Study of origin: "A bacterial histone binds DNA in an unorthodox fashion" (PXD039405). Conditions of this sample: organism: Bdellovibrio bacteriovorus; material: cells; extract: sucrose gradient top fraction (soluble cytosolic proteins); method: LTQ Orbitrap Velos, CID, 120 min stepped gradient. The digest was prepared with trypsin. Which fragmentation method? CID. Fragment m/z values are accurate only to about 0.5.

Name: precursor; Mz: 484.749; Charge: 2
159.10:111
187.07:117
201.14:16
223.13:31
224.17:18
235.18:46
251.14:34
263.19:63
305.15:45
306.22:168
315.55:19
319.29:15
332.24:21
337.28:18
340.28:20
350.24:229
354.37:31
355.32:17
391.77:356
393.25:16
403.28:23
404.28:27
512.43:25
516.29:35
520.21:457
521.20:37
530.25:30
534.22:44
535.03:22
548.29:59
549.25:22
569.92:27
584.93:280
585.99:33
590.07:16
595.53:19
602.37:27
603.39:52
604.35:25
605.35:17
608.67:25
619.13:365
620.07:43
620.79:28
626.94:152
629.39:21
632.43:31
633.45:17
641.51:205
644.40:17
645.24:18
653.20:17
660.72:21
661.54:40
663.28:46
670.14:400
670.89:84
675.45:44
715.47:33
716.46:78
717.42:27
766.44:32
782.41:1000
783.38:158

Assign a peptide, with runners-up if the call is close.
SVYVVDMR (0.99)

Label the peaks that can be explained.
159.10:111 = a2
187.07:117 = b2
201.14:16 = ?
223.13:31 = ?
224.17:18 = ?
235.18:46 = ?
251.14:34 = ?
263.19:63 = ?
305.15:45 = ?
306.22:168 = y2
315.55:19 = ?
319.29:15 = ?
332.24:21 = ?
337.28:18 = ?
340.28:20 = ?
350.24:229 = b3
354.37:31 = ?
355.32:17 = ?
391.77:356 = y6++
393.25:16 = ?
403.28:23 = ?
404.28:27 = ?
512.43:25 = ?
516.29:35 = ?
520.21:457 = y4
521.20:37 = y4 M+1
530.25:30 = b5-H2O
534.22:44 = ?
535.03:22 = ?
548.29:59 = b5
549.25:22 = b5 M+1
569.92:27 = ?
584.93:280 = ?
585.99:33 = ?
590.07:16 = ?
595.53:19 = ?
602.37:27 = y5-NH3
603.39:52 = ?
604.35:25 = ?
605.35:17 = ?
608.67:25 = ?
619.13:365 = y5
620.07:43 = y5 M+1
620.79:28 = ?
626.94:152 = ?
629.39:21 = ?
632.43:31 = ?
633.45:17 = ?
641.51:205 = ?
644.40:17 = ?
645.24:18 = ?
653.20:17 = ?
660.72:21 = ?
661.54:40 = ?
663.28:46 = b6
670.14:400 = ?
670.89:84 = ?
675.45:44 = ?
715.47:33 = ?
716.46:78 = ?
717.42:27 = ?
766.44:32 = ?
782.41:1000 = y6
783.38:158 = y6 M+1

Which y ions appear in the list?
y2, y4, y5 and y6.

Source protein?
Arginine--tRNA ligase (argS, Q6MLI2, Bdellovibrio bacteriovorus), residues 338 to 345.

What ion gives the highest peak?
The peak at m/z 782.41 is assigned to y6, which represents the last 6 residues (YVVDMR), charge 1+.

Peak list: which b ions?
b2, b3, b5 and b6.